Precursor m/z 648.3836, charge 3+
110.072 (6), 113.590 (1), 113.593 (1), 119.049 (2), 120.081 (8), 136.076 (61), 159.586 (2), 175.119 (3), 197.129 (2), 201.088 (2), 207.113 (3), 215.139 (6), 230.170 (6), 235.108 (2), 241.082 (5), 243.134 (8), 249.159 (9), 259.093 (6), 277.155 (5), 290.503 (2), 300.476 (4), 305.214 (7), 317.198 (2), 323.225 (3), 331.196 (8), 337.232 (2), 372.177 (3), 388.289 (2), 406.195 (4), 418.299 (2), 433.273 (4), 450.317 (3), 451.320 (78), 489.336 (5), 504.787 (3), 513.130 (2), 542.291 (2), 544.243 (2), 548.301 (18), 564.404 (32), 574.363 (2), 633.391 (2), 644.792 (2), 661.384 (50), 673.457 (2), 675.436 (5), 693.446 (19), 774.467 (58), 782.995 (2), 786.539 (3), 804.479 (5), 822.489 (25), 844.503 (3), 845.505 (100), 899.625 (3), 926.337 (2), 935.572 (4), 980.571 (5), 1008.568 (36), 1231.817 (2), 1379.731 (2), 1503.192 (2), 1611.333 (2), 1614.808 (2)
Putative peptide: [TMTpro]-QDLLAYLEQ[Deamidated]IK[TMTpro], probability 99%
Mods: a TMTpro tag on the N-terminus, deamidation on Q9 and a TMTpro tag on K11 | Formula: C77[13C]14H149N15[15N]4O26 | Bond coverage: 10 of 10 | Species: Python bivittatus | Observed mass: 1942.129 Da | Residues the ladder does not order: none
Peak assignments: 845.505 [b5], 451.320 [y1], 136.076 [imm Y], 774.467 [b4], 661.384 [b3], 1008.568 [b6], 564.404 [y2], 822.489 [y4], 693.446 [y3], 548.301 [b2], 249.159 [YL-CO internal], 243.134 [LE internal], 305.214 [intact tag], 215.139 [LE-CO internal], 259.093 [EQ[Deamidated] internal], 980.571 [a6], 277.155 [YL internal], 675.436 [y3-H2O], 804.479 [y4-H2O], 241.082 [EQ[Deamidated]-H2O internal], 935.572 [y5], 433.273 [b1], 406.195 [YLE internal], 207.113 [AY-CO internal], 372.177 [LEQ[Deamidated] internal], 235.108 [AY internal], 1379.731 [b9], 633.391 [a3]

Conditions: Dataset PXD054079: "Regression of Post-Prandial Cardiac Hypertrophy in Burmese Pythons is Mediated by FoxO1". Organism(s): Python bivittatus. Recorded for this sample: material: heart ventricle tissue; mixed: pooled feeding timepoints (TMT multiplex). Protease used: trypsin. The instrument used was Q Exactive HF-X. Fragment m/z values are singly charged equivalents where a charge could be assigned, and as recorded otherwise.